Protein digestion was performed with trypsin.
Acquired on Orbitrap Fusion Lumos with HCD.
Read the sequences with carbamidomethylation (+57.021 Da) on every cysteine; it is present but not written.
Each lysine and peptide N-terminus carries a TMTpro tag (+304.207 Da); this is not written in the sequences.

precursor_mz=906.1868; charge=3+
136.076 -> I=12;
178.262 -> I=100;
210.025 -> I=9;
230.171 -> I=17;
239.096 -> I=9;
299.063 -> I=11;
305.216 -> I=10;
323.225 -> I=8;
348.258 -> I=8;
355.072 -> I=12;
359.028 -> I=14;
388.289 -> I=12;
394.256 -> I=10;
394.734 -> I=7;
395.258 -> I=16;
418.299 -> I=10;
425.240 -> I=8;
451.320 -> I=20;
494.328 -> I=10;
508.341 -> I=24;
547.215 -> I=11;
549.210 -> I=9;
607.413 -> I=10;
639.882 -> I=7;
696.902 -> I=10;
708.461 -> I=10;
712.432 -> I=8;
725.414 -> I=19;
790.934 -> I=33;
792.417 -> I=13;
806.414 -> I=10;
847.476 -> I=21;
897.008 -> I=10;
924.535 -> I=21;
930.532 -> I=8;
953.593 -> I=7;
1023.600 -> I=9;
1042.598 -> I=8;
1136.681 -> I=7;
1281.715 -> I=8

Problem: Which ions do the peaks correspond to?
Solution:
intact tag	305.216
y1	451.320
y2	508.341
y3	607.413
b6^2	639.882
b7^2	696.902
y4	708.461
b8^2	725.414
b9^2	790.934
b10^2	847.476
b11^2	897.008
y6	924.535
b3	953.593
y7	1023.600
y8	1136.681

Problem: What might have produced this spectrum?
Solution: ESKPVENGMLVTDTVGK
How sure: secure, 99%
Alternative assignments: nothing close